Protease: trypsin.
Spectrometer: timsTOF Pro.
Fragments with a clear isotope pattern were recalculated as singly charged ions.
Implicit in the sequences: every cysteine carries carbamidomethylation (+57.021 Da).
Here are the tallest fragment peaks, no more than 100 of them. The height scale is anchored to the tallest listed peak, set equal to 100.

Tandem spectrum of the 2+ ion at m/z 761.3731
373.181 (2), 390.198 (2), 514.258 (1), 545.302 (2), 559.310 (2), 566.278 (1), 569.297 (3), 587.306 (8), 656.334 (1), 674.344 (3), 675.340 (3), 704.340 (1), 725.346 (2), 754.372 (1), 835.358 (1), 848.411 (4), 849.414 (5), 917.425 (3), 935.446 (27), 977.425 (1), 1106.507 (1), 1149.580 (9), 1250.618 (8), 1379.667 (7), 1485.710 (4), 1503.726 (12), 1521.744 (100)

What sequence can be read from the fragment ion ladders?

With m/z 761.3731 and charge 2+, the precursor has a neutral mass of 1520.732 Da.

With water plus a proton (19.018) as the starting point, the y ladder from the C-terminus reads:
y? 545.302: +526.284 = an unassigned stretch
y? 935.446: +390.144 = an unassigned stretch
y? 1149.580: +214.134 = a gap that fits L/I + T (order open)
y? 1250.618: +101.038 = T
y? 1379.667: +129.049 = E
From the last y ion up to MH+: 142.07 = perhaps A + A

Beginning at a proton (1.007), read the b ions from the N-terminus:
b? 587.306: +586.299 = an unassigned stretch
b? 674.344: +87.038 = S
b? 848.411: +174.067 = perhaps S + S

Between the cleavages of b 848.411 and y 545.302, by the precursor mass: 129.03 = E

That gives <142.07>ET<214.134>S<174.067>E<526.284>; these steps do not settle the rest.

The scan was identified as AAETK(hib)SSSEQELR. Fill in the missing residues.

- AA: calculated 142.074, observed 142.07
- K(hib): calculated 214.132, observed 214.134
- SS: calculated 174.064, observed 174.067
- QELR: calculated 526.286, observed 526.284
Its calculated mass is 1520.732 Da, and the precursor gives 1520.732.

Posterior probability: 90%
Peak labels: 545.302 = y(4), 559.310 = a(5), 566.278 = y(9)-H2O^2, 569.297 = b(5)-H2O, 587.306 = b(5), 656.334 = b(6)-H2O, 674.344 = b(6), 848.411 = b(8), 917.425 = y(8)-H2O, 935.446 = y(8), 977.425 = b(9), 1149.580 = y(9), 1250.618 = y(10), 1379.667 = y(11), 1521.744 = p